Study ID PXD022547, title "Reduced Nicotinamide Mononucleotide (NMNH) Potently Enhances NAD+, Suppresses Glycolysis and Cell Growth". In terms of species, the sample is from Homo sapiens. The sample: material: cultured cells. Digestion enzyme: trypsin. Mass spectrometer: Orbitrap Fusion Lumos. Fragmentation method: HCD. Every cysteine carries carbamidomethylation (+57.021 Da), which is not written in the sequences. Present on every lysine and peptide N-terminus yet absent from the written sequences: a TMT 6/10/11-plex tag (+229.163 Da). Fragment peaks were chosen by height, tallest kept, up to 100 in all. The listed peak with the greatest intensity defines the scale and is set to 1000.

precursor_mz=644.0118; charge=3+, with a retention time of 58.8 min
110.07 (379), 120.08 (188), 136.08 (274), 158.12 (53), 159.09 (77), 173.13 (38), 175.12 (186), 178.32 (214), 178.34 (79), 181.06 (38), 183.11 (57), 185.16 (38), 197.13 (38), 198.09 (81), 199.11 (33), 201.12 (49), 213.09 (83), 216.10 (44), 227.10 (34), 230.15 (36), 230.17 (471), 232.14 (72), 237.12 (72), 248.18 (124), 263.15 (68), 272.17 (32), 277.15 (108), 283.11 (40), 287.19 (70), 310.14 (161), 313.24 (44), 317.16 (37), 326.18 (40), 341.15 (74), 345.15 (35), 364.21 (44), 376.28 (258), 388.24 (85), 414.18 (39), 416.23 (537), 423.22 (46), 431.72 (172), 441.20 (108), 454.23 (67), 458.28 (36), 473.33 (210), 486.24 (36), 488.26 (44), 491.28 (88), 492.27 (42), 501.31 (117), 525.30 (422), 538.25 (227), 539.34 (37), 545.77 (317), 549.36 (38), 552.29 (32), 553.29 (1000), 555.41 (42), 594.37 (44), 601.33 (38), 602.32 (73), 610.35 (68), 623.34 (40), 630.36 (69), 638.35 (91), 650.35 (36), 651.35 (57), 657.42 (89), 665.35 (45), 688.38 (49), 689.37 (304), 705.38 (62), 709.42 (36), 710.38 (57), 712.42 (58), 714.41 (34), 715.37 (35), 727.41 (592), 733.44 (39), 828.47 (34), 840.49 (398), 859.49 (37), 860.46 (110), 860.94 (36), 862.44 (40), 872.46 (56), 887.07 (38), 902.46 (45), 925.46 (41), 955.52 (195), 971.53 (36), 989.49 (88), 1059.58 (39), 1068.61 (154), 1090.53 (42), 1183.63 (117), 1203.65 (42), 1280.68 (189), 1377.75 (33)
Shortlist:
* GEHPPDLDLPENLVR | almost certain, 99%
Molecular formula: C82[13C]4H137N22[15N]O27
Calculated monoisotopic mass: 1929.0159 Da
Precursor error: -1.2 ppm
Backbone bonds with an ion: 12 of 14
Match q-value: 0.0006
Source protein: Phosphoribosylformylglycinamidine synthase (PFAS, O15067)
Measured neutral mass: 1929.014 Da
Cleavage: one end was not made by the enzyme
Residues the ladder does not order: N12-V14
Assigned peaks: y1 (175.12), y4 (501.31), y5 (630.36), y6 (727.41), y6^2+ (364.21), y7 (840.49), y8 (955.52), y9 (1068.61), y10 (1183.63), y11 (1280.68), y12 (1377.75), y12^2+ (689.37), b1 (287.19), b2 (416.23), b3 (553.29), b3^2+ (277.15), b6^2+ (431.72), b7^2+ (488.26), b8 (1090.53), b8^2+ (545.77), b9^2+ (602.32), y6-NH3 (710.38), a2 (388.24), a3 (525.30), internal PE-CO (199.11), internal PD (213.09), internal PE (227.10), internal PPD (310.14), internal PEN (341.15), internal PPDL (423.22), internal PDLD (441.20), internal LPEN (454.23), internal PPDLD (538.25), imm(H) (110.07), intact tag (230.17)